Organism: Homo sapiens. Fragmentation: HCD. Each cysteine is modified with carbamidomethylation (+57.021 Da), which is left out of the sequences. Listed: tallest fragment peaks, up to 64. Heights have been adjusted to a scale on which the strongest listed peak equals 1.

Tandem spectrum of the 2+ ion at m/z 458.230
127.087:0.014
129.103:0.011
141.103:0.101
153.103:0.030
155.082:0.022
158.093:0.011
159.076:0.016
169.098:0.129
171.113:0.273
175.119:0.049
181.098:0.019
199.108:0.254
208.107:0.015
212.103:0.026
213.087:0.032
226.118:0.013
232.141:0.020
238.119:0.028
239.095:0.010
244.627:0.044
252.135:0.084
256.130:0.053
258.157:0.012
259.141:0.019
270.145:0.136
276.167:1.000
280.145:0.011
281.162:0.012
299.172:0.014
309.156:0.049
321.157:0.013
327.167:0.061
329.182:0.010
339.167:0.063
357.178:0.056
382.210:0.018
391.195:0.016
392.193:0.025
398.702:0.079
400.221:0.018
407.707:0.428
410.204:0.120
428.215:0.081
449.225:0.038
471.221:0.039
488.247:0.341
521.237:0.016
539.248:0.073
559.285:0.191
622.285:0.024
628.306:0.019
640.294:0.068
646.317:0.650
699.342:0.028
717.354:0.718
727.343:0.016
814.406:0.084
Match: TPASAPDTR
Confidence: 0.99
Mods: none
Share of listed intensity explained: 94%
Bond coverage: 8 of 8
From protein: Bcl-2-like protein 2 (BCL2L2, Q92843)
Species: Homo sapiens
Precursor neutral mass: 914.445 Da
Peak identities:
127.087:0.014 (none)
129.103:0.011 (none)
141.103:0.101 (int(PA-CO))
153.103:0.030 (none)
155.082:0.022 (none)
158.093:0.011 (y1-NH3+)
159.076:0.016 (int(AS))
169.098:0.129 (int(PA))
171.113:0.273 (a2+)
175.119:0.049 (y1+)
181.098:0.019 (b2-H2O+)
199.108:0.254 (b2+)
208.107:0.015 (none)
212.103:0.026 (none)
213.087:0.032 (int(PD))
226.118:0.013 (none)
232.141:0.020 (none)
238.119:0.028 (int(PAS-H2O))
239.095:0.010 (none)
244.627:0.044 (y4++)
252.135:0.084 (b3-H2O+)
256.130:0.053 (int(PAS))
258.157:0.012 (y2-H2O+)
259.141:0.019 (y2-NH3+)
270.145:0.136 (b3+)
276.167:1.000 (y2+)
280.145:0.011 (y5++)
281.162:0.012 (none)
299.172:0.014 (none)
309.156:0.049 (none)
321.157:0.013 (none)
327.167:0.061 (int(PASA))
329.182:0.010 (a4+)
339.167:0.063 (b4-H2O+)
357.178:0.056 (b4+)
382.210:0.018 (none)
391.195:0.016 (y3+)
392.193:0.025 (none)
398.702:0.079 (y8-H2O++)
400.221:0.018 (a5+)
407.707:0.428 (y8++)
410.204:0.120 (b5-H2O+)
428.215:0.081 (b5+)
449.225:0.038 (prec-H2O++)
471.221:0.039 (y4-NH3+)
488.247:0.341 (y4+)
521.237:0.016 (none)
539.248:0.073 (int(PASAPD))
559.285:0.191 (y5+)
622.285:0.024 (b7-H2O+)
628.306:0.019 (y6-H2O+)
640.294:0.068 (b7+)
646.317:0.650 (y6+)
699.342:0.028 (y7-H2O+)
717.354:0.718 (y7+)
727.343:0.016 (none)
814.406:0.084 (y8+)